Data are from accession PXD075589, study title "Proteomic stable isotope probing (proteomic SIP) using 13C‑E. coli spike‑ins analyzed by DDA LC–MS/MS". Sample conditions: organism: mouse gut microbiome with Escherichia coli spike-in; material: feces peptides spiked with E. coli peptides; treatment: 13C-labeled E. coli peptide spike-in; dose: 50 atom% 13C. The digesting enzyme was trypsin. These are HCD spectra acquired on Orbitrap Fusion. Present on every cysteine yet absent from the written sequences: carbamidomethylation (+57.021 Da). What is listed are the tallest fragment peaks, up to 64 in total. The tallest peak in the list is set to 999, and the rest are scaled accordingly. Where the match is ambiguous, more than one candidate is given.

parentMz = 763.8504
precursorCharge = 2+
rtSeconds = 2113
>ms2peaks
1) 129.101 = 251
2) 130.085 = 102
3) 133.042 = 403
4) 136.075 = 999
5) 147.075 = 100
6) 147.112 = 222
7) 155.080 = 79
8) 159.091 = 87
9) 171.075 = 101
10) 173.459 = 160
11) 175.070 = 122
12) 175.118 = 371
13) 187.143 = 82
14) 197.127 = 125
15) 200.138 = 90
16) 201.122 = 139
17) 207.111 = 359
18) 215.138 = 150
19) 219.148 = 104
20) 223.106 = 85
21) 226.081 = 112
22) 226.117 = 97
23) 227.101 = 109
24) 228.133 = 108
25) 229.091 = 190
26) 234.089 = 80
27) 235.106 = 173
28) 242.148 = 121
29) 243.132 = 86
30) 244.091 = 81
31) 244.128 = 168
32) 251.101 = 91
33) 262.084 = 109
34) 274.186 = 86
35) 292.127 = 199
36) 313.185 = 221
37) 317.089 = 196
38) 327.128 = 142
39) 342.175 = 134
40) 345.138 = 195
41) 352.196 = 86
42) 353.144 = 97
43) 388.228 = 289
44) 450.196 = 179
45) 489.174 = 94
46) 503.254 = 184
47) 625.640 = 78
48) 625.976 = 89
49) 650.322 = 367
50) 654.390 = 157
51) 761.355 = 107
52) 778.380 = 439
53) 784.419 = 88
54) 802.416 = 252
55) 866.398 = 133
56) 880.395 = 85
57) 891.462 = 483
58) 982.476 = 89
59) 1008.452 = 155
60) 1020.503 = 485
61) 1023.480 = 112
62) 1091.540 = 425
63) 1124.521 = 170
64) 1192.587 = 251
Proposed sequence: SSCTAELQFDNVR
Estimated probability: 0.99
Modified residues: only the fixed ones
Chemical formula: C62H99N19O24S
Observed mass: 1525.686 Da
Fragment matches: [(133.042, "C(cam) immonium"), (147.075, "a2"), (175.070, "b2"), (175.118, "y1"), (274.186, "y2"), (317.089, "b3-H2O"), (388.228, "y3"), (489.174, "b5-H2O"), (503.254, "y4"), (650.322, "y5"), (761.355, "y6-NH3"), (778.380, "y6"), (891.462, "y7"), (1020.503, "y8"), (1091.540, "y9"), (1192.587, "y10")]